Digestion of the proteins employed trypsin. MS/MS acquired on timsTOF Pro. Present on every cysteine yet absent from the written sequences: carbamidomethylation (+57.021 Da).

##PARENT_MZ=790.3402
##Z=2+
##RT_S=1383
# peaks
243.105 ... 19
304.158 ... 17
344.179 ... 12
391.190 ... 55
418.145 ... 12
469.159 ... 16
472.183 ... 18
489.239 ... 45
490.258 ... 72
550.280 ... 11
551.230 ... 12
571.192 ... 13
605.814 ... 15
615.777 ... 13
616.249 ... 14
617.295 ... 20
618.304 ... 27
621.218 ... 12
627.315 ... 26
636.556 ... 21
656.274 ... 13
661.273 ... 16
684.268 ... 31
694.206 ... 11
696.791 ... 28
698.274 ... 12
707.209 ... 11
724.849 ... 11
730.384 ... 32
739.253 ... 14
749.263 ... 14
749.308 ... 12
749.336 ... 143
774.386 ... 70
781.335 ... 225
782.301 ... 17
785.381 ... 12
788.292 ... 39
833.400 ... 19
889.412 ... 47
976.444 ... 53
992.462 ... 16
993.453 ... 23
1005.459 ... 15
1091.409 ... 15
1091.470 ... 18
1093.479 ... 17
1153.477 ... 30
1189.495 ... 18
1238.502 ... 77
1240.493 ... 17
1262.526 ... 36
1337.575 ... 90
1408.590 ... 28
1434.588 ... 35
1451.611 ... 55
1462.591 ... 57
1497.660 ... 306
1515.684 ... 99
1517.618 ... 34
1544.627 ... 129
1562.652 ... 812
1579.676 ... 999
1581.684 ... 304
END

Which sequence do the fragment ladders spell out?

The uncharged mass of the precursor at m/z 790.3402 (2+) is 1578.666 Da.

Take water plus a proton (19.018) as the start and read the y series from the C-terminus:
y2 304.158: +285.140 = possibly E + R, or V + W (order not shown)
y3 391.190: +87.032 = S
y4 490.258: +99.068 = V
y5 627.315: +137.057 = H
y6 774.386: +147.071 = F
y7 889.412: +115.026 = D
y8 976.444: +87.032 = S
y9 1091.470: +115.026 = D
y10 1238.502: +147.032 = M(+15.99)
y11 1337.575: +99.073 = V
y12 1451.611: +114.036 = N
Last y -> MH+ (whole peptide): 128.06 = Q

In the b series, reading runs from the N-terminus and begins at a proton (1.007):
b2 243.105: +242.098 = possibly N + Q (order not shown)
b? 1189.495: +946.390 = residues left unassigned
From the end of the b ladder to the whole peptide (MH+, less water): 372.17 = maybe W + W

That gives QNVM[+15.9949]DSDFHVS[285.140 Da]; these steps do not settle the rest.

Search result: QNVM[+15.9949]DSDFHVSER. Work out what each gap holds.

ER accounts for the 285.140 gap (calc. 285.144).
The peptide's calculated mass is 1578.673 Da.

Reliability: 99%
Assigned peaks: b2 at 243.105; y2 at 304.158; y3 at 391.190; b4-NH3 at 472.183; y4 at 490.258; y5 at 627.315; y6 at 774.386; precursor-H2O++ at 781.335; b7-H2O at 788.292; y7 at 889.412; y8 at 976.444; y9 at 1091.470; b10 at 1189.495; y10 at 1238.502; y11 at 1337.575; y12-NH3 at 1434.588; y12 at 1451.611; precursor at 1579.676